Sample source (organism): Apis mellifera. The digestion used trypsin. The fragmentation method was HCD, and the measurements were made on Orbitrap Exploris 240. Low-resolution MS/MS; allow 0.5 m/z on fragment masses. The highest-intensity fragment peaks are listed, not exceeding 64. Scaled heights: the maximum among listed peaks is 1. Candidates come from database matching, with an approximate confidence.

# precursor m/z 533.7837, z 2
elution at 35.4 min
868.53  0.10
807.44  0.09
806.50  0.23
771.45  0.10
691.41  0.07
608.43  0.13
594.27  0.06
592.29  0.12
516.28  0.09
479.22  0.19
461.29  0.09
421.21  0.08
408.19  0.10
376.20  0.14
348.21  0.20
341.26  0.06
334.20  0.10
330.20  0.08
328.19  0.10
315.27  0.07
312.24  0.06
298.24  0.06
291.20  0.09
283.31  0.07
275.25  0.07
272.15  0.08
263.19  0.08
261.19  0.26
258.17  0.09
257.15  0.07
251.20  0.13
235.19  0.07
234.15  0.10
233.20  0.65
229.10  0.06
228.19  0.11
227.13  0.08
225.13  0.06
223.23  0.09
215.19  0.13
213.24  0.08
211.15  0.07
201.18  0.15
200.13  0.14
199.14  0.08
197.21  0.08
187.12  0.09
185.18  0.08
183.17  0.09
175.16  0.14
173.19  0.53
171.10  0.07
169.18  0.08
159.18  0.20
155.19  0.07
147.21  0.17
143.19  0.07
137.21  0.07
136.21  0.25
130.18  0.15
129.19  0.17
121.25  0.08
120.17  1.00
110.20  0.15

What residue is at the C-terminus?
That is lysine (K).

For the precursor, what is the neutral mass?
Mass (neutral) 1065.553 Da, computed as (m/z − 1.00728) × 2.

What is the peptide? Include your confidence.
FLDVLMGGSK (secure, 99%)

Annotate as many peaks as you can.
[(129.19, "y1-H2O"), (147.21, "y1"), (233.20, "a2"), (234.15, "y2"), (261.19, "b2"), (291.20, "y3"), (330.20, "y4-H2O"), (348.21, "y4 or a3"), (376.20, "b3"), (479.22, "y5"), (592.29, "y6"), (806.50, "y8"), (807.44, "y8 M+1")]